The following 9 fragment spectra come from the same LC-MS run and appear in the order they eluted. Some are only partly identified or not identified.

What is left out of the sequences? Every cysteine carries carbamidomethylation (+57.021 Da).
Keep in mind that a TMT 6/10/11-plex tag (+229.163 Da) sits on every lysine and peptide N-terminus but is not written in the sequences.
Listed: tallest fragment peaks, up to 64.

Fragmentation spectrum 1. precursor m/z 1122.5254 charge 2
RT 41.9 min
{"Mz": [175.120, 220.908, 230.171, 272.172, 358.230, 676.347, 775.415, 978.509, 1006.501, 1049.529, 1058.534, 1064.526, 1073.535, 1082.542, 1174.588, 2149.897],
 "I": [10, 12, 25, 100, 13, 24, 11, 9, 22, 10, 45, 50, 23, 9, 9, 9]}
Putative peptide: QGSSSVSGSPAPSTSGTST[Phospho]PR 0.50; alternatively QGSSSVSGSPAPS[Phospho]TSGTSTPR 0.10; alternatively QGSSSVSGSPAPSTS[Phospho]GTSTPR 0.10; alternatively QGSSSVSGSPAPSTSGTS[Phospho]TPR 0.05
Precursor neutral mass: 2243.036 Da
Identified fragments for the leading candidate: 175.12 -> y1, 230.17 -> tag ion, 272.17 -> y2, 358.23 -> b1, 676.35 -> b5, 775.42 -> b6, 978.51 -> a9, 1006.50 -> b9, 1073.54 -> prec-H3PO4++, 1174.59 -> b11

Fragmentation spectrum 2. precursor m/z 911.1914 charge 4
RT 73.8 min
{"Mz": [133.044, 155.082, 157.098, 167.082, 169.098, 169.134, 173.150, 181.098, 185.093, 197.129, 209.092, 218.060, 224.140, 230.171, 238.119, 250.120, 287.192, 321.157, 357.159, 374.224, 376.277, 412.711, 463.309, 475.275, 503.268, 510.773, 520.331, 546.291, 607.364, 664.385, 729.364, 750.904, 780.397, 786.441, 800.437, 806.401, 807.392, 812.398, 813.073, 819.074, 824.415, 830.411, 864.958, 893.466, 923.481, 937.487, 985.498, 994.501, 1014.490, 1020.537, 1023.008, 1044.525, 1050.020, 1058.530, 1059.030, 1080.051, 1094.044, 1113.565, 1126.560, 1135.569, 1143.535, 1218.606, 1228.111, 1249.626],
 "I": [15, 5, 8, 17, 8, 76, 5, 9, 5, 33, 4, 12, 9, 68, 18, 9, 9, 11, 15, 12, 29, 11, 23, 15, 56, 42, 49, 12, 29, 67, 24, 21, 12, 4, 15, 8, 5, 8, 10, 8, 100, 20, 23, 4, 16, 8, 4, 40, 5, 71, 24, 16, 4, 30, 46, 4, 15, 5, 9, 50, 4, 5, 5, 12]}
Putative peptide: GSEPETPSEKVEGSNGAAT[Phospho]PSAPVCGSGSK 0.65; alternatively GSEPETPSEKVEGS[Phospho]NGAATPSAPVCGSGSK 0.15; alternatively GSEPETPSEKVEGSNGAATPS[Phospho]APVCGSGSK 0.10
From protein: SRC kinase signaling inhibitor 1 (Srcin1, Q9QWI6)
Location: 657-686
Precursor neutral mass: 3640.736 Da
Identified fragments for the leading candidate: 133.04 -> immonium C(cam), 157.10 -> internal PS-CO, 167.08 -> internal PS-H2O, 169.10 -> internal AP, 169.13 -> internal PV-CO, 185.09 -> internal PS, 197.13 -> internal PV, 218.06 -> internal CG, 230.17 -> tag ion, 287.19 -> b1, 357.16 -> internal PVC, 374.22 -> b2, 376.28 -> y1, 412.71 -> y6++, 463.31 -> y2, 475.28 -> a3, 503.27 -> b3, 510.77 -> y8++, 520.33 -> y3, 546.29 -> y9++, 607.36 -> y4, 664.39 -> y5, 729.36 -> b5, 750.90 -> b10++, 800.44 -> b11++, 806.40 -> y6-H2O, 807.39 -> y6-NH3, 812.40 -> b6-H2O, 824.42 -> y6, 830.41 -> b6, 864.96 -> b12++, 893.47 -> b13++, 923.48 -> y7, 985.50 -> b15-NH3++, 1014.49 -> b8, 1020.54 -> y8, 1143.54 -> b9

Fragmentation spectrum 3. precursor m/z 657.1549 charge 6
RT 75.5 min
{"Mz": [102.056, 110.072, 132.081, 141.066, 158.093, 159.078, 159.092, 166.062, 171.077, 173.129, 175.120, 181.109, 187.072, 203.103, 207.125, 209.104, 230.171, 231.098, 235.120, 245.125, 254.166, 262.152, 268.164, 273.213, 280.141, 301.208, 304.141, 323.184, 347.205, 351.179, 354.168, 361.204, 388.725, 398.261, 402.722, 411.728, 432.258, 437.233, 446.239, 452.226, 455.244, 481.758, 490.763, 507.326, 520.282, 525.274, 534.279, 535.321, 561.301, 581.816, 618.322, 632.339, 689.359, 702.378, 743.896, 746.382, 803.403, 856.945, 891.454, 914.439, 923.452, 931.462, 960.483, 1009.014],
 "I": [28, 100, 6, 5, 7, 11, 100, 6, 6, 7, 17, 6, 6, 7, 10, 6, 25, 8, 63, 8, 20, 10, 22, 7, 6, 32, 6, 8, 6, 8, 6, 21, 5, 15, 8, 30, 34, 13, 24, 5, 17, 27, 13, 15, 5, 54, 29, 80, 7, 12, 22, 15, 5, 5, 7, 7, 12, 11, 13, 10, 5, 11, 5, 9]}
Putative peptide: APHWTSAS[Phospho]LTEAAAHPHSPEM[Oxidation]KDQGGAGEGLSR 0.40; alternatively APHWTSASLTEAAAHPHS[Phospho]PEM[Oxidation]KDQGGAGEGLSR 0.30; alternatively APHWTS[Phospho]ASLTEAAAHPHSPEM[Oxidation]KDQGGAGEGLSR 0.15; alternatively APHWT[Phospho]SASLTEAAAHPHSPEM[Oxidation]KDQGGAGEGLSR 0.10
From protein: Microtubule-associated protein 2 (Map2, P20357)
Location: 11-43
Precursor neutral mass: 3936.886 Da
Identified fragments for the leading candidate: 102.06 -> immonium E, 110.07 -> immonium H, 141.07 -> internal SA-H2O, 158.09 -> y1-NH3, 159.08 -> internal SA, 159.09 -> immonium W, 175.12 -> y1, 181.11 -> internal AH-CO, 187.07 -> internal GE, 203.10 -> internal TE-CO, 207.13 -> internal PH-CO, 209.10 -> internal AH, 230.17 -> tag ion, 231.10 -> internal TE, 235.12 -> internal PH, 245.13 -> y2-NH3, 262.15 -> y2, 268.16 -> b3++, 273.21 -> a1, 280.14 -> internal AAH, 301.21 -> b1, 351.18 -> internal AAAH, 361.20 -> b4++, 398.26 -> b2, 402.72 -> b5-H2O++, 411.73 -> b5++, 432.26 -> y4, 446.24 -> b6-H2O++, 455.24 -> b6++, 481.76 -> b7-H2O++, 490.76 -> b7++, 507.33 -> a3, 525.27 -> b8-H3PO4++, 535.32 -> b3, 561.30 -> y5, 581.82 -> b9-H3PO4++, 618.32 -> y6, 632.34 -> b10-H3PO4++, 689.36 -> y7, 702.38 -> y12++, 746.38 -> y8, 803.40 -> y9, 914.44 -> y10-NH3, 923.45 -> y16-H2O++, 931.46 -> y10

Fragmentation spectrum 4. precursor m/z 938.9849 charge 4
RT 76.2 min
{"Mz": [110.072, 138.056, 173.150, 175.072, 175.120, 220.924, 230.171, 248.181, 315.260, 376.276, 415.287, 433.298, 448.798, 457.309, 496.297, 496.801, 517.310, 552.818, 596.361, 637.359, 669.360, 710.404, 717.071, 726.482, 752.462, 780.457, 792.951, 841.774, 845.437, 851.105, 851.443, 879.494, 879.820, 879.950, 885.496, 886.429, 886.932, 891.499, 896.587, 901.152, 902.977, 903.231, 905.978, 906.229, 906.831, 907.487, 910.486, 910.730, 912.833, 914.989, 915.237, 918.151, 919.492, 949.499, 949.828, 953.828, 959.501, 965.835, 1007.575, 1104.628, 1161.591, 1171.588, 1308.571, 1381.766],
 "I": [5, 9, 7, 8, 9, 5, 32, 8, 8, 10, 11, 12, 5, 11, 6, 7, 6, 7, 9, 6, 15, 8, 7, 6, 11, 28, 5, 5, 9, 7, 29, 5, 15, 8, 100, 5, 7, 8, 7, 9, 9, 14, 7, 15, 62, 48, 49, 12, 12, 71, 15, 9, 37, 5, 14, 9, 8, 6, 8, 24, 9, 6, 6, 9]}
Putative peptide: ARPPEPRPPSTPAPPVRDSCSS[Phospho]PPSLNYGK 0.35; alternatively ARPPEPRPPST[Phospho]PAPPVRDSCSSPPSLNYGK 0.25; alternatively ARPPEPRPPS[Phospho]TPAPPVRDSCSSPPSLNYGK 0.10; alternatively ARPPEPRPPSTPAPPVRDS[Phospho]CSSPPSLNYGK 0.10
Precursor neutral mass: 3751.910 Da
Identified fragments for the leading candidate: 230.17 -> tag ion, 376.28 -> y1, 415.29 -> y2-H2O, 433.30 -> y2, 457.31 -> b2, 517.31 -> b7++, 552.82 -> y8++, 596.36 -> y3, 710.40 -> y4, 752.46 -> a5, 780.46 -> b5, 1007.58 -> y7, 1104.63 -> y8

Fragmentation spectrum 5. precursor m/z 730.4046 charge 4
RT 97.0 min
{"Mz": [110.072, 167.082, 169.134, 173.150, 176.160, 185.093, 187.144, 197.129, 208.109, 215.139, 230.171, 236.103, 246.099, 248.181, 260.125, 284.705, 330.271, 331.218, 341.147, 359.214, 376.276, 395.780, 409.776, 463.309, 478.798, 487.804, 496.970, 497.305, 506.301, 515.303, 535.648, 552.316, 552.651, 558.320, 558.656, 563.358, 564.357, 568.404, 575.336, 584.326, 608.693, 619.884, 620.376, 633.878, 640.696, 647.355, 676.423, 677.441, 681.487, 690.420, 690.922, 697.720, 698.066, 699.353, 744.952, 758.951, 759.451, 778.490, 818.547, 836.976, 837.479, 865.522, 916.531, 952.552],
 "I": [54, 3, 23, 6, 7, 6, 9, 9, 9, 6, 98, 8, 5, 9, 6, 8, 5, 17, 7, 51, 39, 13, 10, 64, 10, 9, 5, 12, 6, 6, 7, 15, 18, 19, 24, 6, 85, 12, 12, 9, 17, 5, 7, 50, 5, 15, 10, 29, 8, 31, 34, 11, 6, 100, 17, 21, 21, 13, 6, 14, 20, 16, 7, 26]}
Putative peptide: EPQDPLKLHSS[Phospho]PVSSTLTSK 0.80; alternatively EPQDPLKLHS[Phospho]SPVSSTLTSK 0.20
From protein: Protein bassoon (Bsn, O88737)
Location: 1360-1379
Precursor neutral mass: 2917.589 Da
Identified fragments for the leading candidate: 110.07 -> immonium H, 169.13 -> internal PV-CO, 187.14 -> internal TL-CO, 197.13 -> internal PV, 215.14 -> internal TL, 230.17 -> tag ion, 331.22 -> a1, 341.15 -> internal PQD, 359.21 -> b1, 376.28 -> y1, 463.31 -> y2, 506.30 -> b9+++, 564.36 -> y3, 568.40 -> internal PLK, 584.33 -> b3, 633.88 -> b7++, 677.44 -> y4, 681.49 -> internal PLKL, 690.42 -> b8++, 690.92 -> b8++ M+1, 699.35 -> b4, 758.95 -> b9++, 759.45 -> b9++ M+1, 778.49 -> y5, 818.55 -> internal PLKLH, 836.98 -> b11-H3PO4++, 837.48 -> b11-H3PO4++ M+1, 865.52 -> y6, 952.55 -> y7

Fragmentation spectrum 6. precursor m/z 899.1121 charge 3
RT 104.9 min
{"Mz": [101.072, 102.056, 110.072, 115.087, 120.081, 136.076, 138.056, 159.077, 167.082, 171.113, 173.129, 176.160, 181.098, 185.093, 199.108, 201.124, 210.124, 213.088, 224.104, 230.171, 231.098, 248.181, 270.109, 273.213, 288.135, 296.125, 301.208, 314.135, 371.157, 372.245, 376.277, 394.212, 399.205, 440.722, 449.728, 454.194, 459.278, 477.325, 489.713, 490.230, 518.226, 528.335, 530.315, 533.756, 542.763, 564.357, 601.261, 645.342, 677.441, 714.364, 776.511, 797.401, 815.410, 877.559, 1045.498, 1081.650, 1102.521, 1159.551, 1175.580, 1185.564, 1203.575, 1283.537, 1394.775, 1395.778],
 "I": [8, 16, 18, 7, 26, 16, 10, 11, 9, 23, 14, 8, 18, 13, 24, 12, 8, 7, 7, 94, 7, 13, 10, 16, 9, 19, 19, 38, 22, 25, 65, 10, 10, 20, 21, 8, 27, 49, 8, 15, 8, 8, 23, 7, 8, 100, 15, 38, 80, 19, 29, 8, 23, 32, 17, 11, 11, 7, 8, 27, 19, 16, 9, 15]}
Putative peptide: AASADS[Phospho]TTEGTPTDGFTVLSTK 0.60; alternatively AASADST[Phospho]TEGTPTDGFTVLSTK 0.25; alternatively AASADSTT[Phospho]EGTPTDGFTVLSTK 0.15
From protein: Core histone macro-H2A.1 (Macroh2a1, Q9QZQ8)
Location: 168-189
Precursor neutral mass: 2694.314 Da
Identified fragments for the leading candidate: 102.06 -> immonium E, 120.08 -> immonium F, 159.08 -> internal AS, 171.11 -> internal TP-CO, 173.13 -> internal TV-CO, 181.10 -> internal TP-H2O, 199.11 -> internal TP, 201.12 -> internal TV, 213.09 -> internal TE-H2O, 230.17 -> tag ion, 231.10 -> internal TE, 273.21 -> a1, 296.13 -> internal PTD-H2O, 301.21 -> b1, 314.14 -> internal PTD, 371.16 -> internal PTDG, 372.25 -> b2, 376.28 -> y1, 459.28 -> b3, 477.33 -> y2, 518.23 -> internal PTDGF, 530.32 -> b4, 564.36 -> y3, 645.34 -> b5, 677.44 -> y4, 714.36 -> b6-H3PO4, 776.51 -> y5, 815.41 -> b7-H3PO4, 877.56 -> y6, 1045.50 -> b9-H3PO4, 1081.65 -> y8, 1102.52 -> b10-H3PO4, 1203.58 -> b11-H3PO4, 1283.54 -> b11-H2O, 1394.78 -> y11, 1395.78 -> y11 M+1

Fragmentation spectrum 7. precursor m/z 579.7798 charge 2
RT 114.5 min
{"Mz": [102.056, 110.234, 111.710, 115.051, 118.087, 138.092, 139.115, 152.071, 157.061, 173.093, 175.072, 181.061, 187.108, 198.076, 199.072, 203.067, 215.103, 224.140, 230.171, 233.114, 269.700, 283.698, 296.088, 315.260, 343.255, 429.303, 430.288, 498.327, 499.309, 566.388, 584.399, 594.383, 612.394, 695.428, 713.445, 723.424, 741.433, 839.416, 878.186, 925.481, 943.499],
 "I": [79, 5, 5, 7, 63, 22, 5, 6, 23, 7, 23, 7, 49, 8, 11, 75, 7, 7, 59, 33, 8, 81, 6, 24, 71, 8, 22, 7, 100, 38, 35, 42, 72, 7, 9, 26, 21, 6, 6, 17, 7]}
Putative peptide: LSS[Phospho]IESDV 0.99
Modified residues: phosphorylation on S3
Intensity explained: 51%
From protein: Glutamate receptor ionotropic, NMDA 2B (Grin2b, Q01097)
Location: 1475-1482
Precursor neutral mass: 1157.545 Da
Identified fragments: 102.06 -> immonium E, 118.09 -> y1, 215.10 -> y2-H2O, 230.17 -> tag ion, 233.11 -> y2, 315.26 -> a1, 343.26 -> b1, 430.29 -> b2, 499.31 -> b3-H3PO4, 612.39 -> b4-H3PO4, 741.43 -> b5-H3PO4, 839.42 -> b5, 943.50 -> b7-H3PO4

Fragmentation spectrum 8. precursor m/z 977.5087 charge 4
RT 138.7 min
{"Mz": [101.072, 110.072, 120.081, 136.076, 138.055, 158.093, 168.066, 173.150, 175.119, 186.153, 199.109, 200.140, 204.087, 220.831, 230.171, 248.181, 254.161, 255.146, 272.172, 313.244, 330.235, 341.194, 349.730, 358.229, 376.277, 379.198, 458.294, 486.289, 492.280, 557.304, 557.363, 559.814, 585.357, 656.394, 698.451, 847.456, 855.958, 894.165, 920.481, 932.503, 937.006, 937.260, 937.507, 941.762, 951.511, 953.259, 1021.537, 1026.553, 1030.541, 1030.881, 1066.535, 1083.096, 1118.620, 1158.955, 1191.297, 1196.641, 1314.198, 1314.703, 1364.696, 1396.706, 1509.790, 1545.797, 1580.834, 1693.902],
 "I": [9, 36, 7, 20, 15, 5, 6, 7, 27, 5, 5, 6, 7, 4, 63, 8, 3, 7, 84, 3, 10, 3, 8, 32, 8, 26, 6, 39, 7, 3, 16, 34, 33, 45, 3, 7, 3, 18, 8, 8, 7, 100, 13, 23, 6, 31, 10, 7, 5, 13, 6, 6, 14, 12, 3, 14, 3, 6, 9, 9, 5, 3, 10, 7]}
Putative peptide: QQVAPM[Oxidation]DDETGKELVLALYDYQEKS[Phospho]PR 0.99
Modified residues: oxidation on M6 and phosphorylation on S25
Intensity explained: 53%
From protein: Spectrin alpha chain, non-erythrocytic 1 (Sptan1, P16546)
Location: 958-984
Precursor neutral mass: 3906.006 Da
Identified fragments: 101.07 -> immonium Q, 136.08 -> immonium Y, 158.09 -> y1-NH3, 175.12 -> y1, 230.17 -> tag ion, 254.16 -> y2-H2O, 255.15 -> y2-NH3, 272.17 -> y2, 330.24 -> a1, 341.19 -> y3-H3PO4, 349.73 -> y4-H3PO4++, 358.23 -> b1, 458.29 -> a2, 486.29 -> b2, 557.36 -> a3, 559.81 -> y7-H3PO4++, 585.36 -> b3, 656.39 -> b4, 698.45 -> y4-H3PO4, 847.46 -> y12-H3PO4++, 951.51 -> b7-CH4SO, 1066.54 -> b8-CH4SO, 1118.62 -> y7-H3PO4, 1396.71 -> y9-H3PO4, 1509.79 -> y10-H3PO4, 1580.83 -> y11-H3PO4, 1693.90 -> y12-H3PO4

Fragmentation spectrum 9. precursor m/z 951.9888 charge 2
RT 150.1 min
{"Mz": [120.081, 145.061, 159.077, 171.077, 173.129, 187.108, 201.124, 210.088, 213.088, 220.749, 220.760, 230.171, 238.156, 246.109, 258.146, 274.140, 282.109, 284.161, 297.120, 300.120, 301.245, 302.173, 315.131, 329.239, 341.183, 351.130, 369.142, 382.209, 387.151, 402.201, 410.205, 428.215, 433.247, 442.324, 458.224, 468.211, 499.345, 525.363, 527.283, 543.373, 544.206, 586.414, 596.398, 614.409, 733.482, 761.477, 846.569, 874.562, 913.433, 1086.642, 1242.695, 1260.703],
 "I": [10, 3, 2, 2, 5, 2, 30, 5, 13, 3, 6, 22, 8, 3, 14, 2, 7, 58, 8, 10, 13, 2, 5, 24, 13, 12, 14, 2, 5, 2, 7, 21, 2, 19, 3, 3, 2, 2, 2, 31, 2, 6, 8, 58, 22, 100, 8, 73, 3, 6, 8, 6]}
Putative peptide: VLTAFLPDSSVSGTS[Phospho]L 0.65; alternatively VLTAFLPDSSVS[Phospho]GTSL 0.15; alternatively VLTAFLPDSSVSGT[Phospho]SL 0.15
From protein: Protein furry homolog (Fry, E9Q8I9)
Location: 3005-3020
Precursor neutral mass: 1901.963 Da
Identified fragments for the leading candidate: 120.08 -> immonium F, 145.06 -> internal SG, 159.08 -> internal GT, 187.11 -> internal SV, 201.12 -> y2-H3PO4, 213.09 -> internal PD, 230.17 -> tag ion, 246.11 -> internal SGT, 274.14 -> internal SSV, 282.11 -> internal PDS-H2O, 300.12 -> internal PDS, 301.25 -> a1, 302.17 -> y3-H3PO4, 329.24 -> b1, 387.15 -> internal PDSS, 433.25 -> internal LTAF, 442.32 -> b2, 525.36 -> b3-H2O, 543.37 -> b3, 544.21 -> y5, 586.41 -> a4, 596.40 -> b4-H2O, 614.41 -> b4, 733.48 -> a5, 761.48 -> b5, 846.57 -> a6, 874.56 -> b6, 1086.64 -> b8, 1242.70 -> b10-H2O, 1260.70 -> b10

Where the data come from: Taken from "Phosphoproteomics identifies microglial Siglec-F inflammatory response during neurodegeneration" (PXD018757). Species of origin: Mus musculus. The enzyme used for digestion was trypsin. Peptides were fragmented with HCD.